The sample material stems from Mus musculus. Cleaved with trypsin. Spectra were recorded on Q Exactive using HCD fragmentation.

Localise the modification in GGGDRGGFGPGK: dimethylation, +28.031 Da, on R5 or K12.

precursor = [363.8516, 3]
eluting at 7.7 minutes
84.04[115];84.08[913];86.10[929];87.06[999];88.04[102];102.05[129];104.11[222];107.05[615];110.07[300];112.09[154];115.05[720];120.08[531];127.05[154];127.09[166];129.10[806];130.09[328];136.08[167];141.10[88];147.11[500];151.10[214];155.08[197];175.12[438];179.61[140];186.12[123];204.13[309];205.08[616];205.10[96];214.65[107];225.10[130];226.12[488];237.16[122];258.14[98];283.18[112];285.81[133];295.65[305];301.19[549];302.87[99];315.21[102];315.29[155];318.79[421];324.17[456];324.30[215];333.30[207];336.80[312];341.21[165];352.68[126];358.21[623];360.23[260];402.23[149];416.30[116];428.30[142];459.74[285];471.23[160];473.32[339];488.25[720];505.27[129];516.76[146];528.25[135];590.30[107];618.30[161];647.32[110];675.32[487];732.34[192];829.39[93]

For y1 at 147.11, y3 at 301.19 and y4 at 358.21, R5 gives a match and placement on K12 gives none. Site assignment: R5 (GGGDR[Dimethyl]GGFGPGK).

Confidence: 0.90
Explained peaks: 87.06 [a2], 84.08 [Imm-K-NH3], 129.10 [y1-H2O], 115.05 [b2], 488.25 [y10^2], 358.21 [y4], 301.19 [y3], 120.08 [Imm-F], 147.11 [y1], 130.09 [y1-NH3], 204.13 [y2], 459.74 [y9^2], 151.10 [y3^2], 732.34 [b8], 471.23 [b5], 402.23 [y8^2], 516.76 [y11^2], 179.61 [y4^2], 528.25 [b6], 505.27 [y5], 186.12 [y2-H2O], 283.18 [y3-H2O], 88.04 [Imm-D]